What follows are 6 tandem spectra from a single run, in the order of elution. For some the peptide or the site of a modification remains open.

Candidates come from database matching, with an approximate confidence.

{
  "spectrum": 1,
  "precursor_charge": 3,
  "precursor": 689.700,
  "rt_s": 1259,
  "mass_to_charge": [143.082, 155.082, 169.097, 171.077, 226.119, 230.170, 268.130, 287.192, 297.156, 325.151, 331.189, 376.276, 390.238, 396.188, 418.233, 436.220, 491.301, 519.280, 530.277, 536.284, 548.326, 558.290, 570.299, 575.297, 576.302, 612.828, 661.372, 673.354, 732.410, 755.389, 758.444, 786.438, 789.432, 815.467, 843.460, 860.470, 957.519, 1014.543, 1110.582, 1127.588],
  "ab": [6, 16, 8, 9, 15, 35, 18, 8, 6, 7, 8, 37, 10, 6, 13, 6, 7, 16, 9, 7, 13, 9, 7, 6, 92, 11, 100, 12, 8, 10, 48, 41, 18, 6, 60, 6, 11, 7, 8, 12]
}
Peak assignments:
m/z 661.372: y4
m/z 576.302: b4
m/z 843.460: b7
m/z 758.444: a6
m/z 786.438: b6
m/z 376.276: y1
m/z 230.170: intact tag
m/z 789.432: y6
m/z 519.280: b3
m/z 155.082: int GP
m/z 548.326: y3
m/z 418.233: b2
m/z 673.354: b5
m/z 1127.588: y10
m/z 612.828: y11^2
m/z 390.238: a2
m/z 171.077: int P(ox)G
m/z 558.290: b4-H2O
m/z 732.410: y5
m/z 287.192: b1
m/z 331.189: y4^2
m/z 491.301: y2
m/z 143.082: int P(ox)G-CO
m/z 815.467: a7
m/z 436.220: int PPGPS
m/z 396.188: int PGPSG
Best candidate: (tmt)-GMTGPIGPPGPSGAP(ox)GDK(tmt)
Chance of being right: 90%
Next best: nothing close

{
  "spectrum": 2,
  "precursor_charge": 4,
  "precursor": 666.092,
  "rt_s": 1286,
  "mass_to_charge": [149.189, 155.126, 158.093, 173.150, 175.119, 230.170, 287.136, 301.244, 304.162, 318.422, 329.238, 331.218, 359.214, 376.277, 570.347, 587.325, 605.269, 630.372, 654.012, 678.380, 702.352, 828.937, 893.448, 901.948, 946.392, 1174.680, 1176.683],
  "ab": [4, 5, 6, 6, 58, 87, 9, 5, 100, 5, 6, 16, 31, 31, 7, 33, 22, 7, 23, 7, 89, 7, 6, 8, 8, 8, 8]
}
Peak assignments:
m/z 304.162: y2
m/z 702.352: b4
m/z 230.170: intact tag
m/z 175.119: y1
m/z 587.325: b3
m/z 359.214: b1
m/z 654.012: y12^3
m/z 605.269: y4
m/z 331.218: a1
m/z 287.136: y2-NH3
m/z 946.392: y7
m/z 570.347: int DPK(tmt)
m/z 158.093: y1-NH3
Best candidate: (tmt)-EIDDPK(tmt)DSK(tmt)PEDWDER
Chance of being right: 90%
Next best: nothing close

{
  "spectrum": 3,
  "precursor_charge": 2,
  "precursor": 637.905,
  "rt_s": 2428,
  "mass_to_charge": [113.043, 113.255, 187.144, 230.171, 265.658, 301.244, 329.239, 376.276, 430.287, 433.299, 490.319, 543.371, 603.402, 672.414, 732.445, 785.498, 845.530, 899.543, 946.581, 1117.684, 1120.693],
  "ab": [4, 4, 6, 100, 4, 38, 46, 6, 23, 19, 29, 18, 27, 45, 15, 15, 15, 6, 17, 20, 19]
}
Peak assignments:
m/z 230.171: intact tag
m/z 329.239: b1
m/z 672.414: b4
m/z 301.244: a1
m/z 490.319: y3
m/z 603.402: y4
m/z 430.287: b2
m/z 433.299: y2
m/z 543.371: b3
m/z 946.581: y7
m/z 732.445: y5
m/z 785.498: b5
m/z 845.530: y6
m/z 376.276: y1
m/z 899.543: b7
Best candidate: (tmt)-VTLELGGK(tmt)
Chance of being right: 98%
Next best: nothing close

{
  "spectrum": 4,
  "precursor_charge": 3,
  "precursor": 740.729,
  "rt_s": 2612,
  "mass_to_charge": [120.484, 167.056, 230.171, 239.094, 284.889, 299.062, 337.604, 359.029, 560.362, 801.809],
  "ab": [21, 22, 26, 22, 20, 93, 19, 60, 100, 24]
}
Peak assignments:
m/z 560.362: y3
m/z 230.171: intact tag
Best candidate: (tmt)-NATLGGTC(cam)LNVGC(cam)IPSK(tmt)
Chance of being right: 45%
Next best: nothing close

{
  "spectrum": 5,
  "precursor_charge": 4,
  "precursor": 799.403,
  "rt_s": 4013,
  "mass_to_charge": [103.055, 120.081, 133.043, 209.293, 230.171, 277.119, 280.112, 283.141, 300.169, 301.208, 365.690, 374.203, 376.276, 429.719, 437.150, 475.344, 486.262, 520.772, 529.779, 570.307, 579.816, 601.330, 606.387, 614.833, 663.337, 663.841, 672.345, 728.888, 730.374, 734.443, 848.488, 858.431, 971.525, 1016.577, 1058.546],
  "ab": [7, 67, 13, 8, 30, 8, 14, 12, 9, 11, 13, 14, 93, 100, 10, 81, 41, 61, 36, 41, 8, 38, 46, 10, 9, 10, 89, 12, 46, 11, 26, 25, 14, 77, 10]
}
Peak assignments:
m/z 429.719: b5^2
m/z 376.276: y1
m/z 672.345: b10^2
m/z 475.344: y2
m/z 1016.577: y7
m/z 120.081: F immonium
m/z 520.772: b7-H2O^2
m/z 606.387: y3
m/z 730.374: b4
m/z 570.307: b8-H2O^2
m/z 486.262: b6^2
m/z 601.330: b3
m/z 529.779: b7^2
m/z 230.171: intact tag
m/z 848.488: y5
m/z 858.431: b5
m/z 971.525: b6
m/z 365.690: b4^2
m/z 133.043: C(cam) immonium
m/z 283.141: int PAN
m/z 728.888: b11^2
m/z 301.208: b1
m/z 734.443: y4
m/z 1058.546: b7
m/z 437.150: int C(cam)FE
m/z 614.833: b9^2
m/z 663.841: b10-H2O^2 13C
m/z 663.337: b10-H2O^2
m/z 277.119: int FE
Best candidate: (tmt)-AYHEQLSVADITNAC(cam)FEPANQMVK(tmt)
Chance of being right: 99%
Next best: nothing close

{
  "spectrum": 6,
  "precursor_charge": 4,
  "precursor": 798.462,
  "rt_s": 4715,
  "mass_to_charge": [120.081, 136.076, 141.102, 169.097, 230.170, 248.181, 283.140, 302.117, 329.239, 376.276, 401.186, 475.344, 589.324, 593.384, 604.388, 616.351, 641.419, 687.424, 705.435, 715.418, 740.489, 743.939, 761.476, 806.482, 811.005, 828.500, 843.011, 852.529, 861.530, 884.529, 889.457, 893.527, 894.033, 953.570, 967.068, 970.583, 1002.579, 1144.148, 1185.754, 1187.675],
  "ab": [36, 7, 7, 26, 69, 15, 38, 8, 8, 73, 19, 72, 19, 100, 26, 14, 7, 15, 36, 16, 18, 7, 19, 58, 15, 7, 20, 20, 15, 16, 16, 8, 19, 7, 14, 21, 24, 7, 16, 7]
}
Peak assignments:
m/z 593.384: b7^2
m/z 376.276: y1
m/z 475.344: y2
m/z 230.170: intact tag
m/z 806.482: y5
m/z 283.140: int PAN
m/z 120.081: F immonium
m/z 705.435: y4
m/z 604.388: y3
m/z 169.097: int AP
m/z 1002.579: b15^2
m/z 843.011: b12^2
m/z 401.186: int PGM(ox)V
m/z 884.529: b13-H2O^2
m/z 1185.754: b7
m/z 715.418: b5
m/z 687.424: y4-H2O
m/z 967.068: b14^2
m/z 616.351: b4
m/z 302.117: int PGM(ox)
m/z 329.239: b1
m/z 893.527: b13^2
m/z 1187.675: y9
m/z 828.500: b6
m/z 743.939: b10^2
m/z 141.102: int AP-CO
Best candidate: (tmt)-VETGVLK(tmt)PGM(ox)VVTFAPANVTTEVK(tmt)
Chance of being right: 95%
Next best: nothing close

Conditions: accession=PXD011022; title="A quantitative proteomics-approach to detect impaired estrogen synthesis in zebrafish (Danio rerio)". Organism: Danio rerio. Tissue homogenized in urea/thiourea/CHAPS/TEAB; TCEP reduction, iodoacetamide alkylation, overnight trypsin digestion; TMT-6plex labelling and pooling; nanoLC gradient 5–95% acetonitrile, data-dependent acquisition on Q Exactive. Sample details: material: testis; time: 21 days exposure. Protease: trypsin. Spectra from Q Exactive.